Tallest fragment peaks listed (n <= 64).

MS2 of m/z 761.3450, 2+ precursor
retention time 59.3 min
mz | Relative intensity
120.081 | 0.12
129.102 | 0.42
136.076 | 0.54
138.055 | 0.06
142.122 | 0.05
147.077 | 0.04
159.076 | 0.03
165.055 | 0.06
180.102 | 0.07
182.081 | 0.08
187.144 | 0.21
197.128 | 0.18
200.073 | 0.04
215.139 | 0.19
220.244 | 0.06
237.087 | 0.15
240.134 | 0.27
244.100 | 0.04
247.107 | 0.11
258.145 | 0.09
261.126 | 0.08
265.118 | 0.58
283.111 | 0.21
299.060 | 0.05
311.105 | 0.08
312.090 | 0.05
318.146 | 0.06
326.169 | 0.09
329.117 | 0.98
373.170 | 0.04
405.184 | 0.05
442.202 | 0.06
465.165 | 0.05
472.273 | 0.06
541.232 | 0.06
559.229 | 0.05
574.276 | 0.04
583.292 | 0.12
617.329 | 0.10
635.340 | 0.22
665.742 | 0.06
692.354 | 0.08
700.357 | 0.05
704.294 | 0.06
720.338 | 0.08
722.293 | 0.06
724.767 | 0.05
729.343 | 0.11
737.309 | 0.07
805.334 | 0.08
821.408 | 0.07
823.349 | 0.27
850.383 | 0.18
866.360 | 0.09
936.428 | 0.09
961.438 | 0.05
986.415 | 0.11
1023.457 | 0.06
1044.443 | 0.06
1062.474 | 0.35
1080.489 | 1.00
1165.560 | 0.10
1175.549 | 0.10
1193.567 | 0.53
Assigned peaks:
182.08 → y1 +Y
329.12 → y2 +M[+15.9949]
442.20 → y3 +L
215.14 → b2 +LT
472.27 → b4 +EK
635.34 → b5 +Y
692.35 → b6 +G
821.41 → b7 +E
936.43 → b8 +D
1023.46 → b9 +S
1080.49 → b10 +G
1193.57 → b11 +L
265.12 → y2-CH4SO
311.11 → y2-H2O
823.35 → y8-CH4SO
986.42 → y9-CH4SO
197.13 → b2-H2O
326.17 → b3-H2O
617.33 → b5-H2O
1062.47 → b10-H2O
1175.55 → b11-H2O
187.14 → a2
729.34 → p-CH4SO²⁺
240.13 → int(EK-H2O)
258.15 → int(EK)
261.13 → int(LM[+15.9949])
318.15 → int(GLM[+15.9949])
373.17 → int(DSGL)
405.18 → int(SGLM[+15.9949])
465.17 → int(YGED)
136.08 → Y immonium
Match: LTEKYGEDSGLM[+15.9949]Y [99%]
Formula: C66H100N14O25S
Intensity explained: 71%
Cleavages seen: 10 of 12
From protein: Histidine--tRNA ligase, mitochondrial (HARS2, P49590)
Stretches of unproven order: L1-T2, E3-K4

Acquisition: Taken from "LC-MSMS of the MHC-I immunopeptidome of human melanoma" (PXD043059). The sample was obtained from Homo sapiens. The sample: extract: MHC class I immunoprecipitated peptides. Peptides analyzed as is, no protease digest. Instrument for these spectra: orbitrap.